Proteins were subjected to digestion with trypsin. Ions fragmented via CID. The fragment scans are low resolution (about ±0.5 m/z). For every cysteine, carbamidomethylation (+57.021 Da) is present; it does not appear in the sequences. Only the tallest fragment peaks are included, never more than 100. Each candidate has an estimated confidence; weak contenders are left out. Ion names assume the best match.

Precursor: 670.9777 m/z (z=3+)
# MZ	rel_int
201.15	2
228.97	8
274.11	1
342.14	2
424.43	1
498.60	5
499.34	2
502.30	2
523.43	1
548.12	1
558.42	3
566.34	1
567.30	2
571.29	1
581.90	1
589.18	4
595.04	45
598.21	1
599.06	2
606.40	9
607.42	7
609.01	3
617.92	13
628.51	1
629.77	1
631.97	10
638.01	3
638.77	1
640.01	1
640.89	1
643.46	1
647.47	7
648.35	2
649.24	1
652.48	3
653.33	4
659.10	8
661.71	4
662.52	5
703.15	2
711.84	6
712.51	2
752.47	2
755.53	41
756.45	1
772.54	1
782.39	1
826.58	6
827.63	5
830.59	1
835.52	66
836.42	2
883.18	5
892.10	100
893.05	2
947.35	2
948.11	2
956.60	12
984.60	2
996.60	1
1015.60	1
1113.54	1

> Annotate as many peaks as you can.
mz,ion
752.47,y(6)
498.60,y(8)++
567.30,y(9)++
647.47,y(10)++
755.53,y(12)++
835.52,y(13)++
892.10,y(14)++
595.04,y(14)+++
956.60,y(15)++
228.97,b(2)
631.97,y(15)-H2O+++
201.15,a(2)

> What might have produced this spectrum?
VEICSECHPFYTGRQK
Conf.: 99%

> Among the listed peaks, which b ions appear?
b2.

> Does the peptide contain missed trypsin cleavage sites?
1: after R14.